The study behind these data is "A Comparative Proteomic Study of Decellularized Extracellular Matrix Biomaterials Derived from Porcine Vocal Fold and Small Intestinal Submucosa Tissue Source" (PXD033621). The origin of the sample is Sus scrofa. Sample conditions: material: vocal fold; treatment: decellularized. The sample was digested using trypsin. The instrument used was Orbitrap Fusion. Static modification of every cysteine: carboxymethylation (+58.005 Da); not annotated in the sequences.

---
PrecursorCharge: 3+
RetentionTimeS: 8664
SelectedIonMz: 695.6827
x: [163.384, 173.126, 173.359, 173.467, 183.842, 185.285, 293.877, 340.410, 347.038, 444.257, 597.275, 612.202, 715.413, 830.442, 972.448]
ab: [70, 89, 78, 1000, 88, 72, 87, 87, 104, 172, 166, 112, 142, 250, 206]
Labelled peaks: 444.26 is y(4), 715.41 is y(7) +GTL, 830.44 is y(8) +D
Sequences that fit:
#1 [Acetyl]-AAPGPALCLFDVDGTLTAPR | 0.60
Precursor neutral mass: 2084.026 Da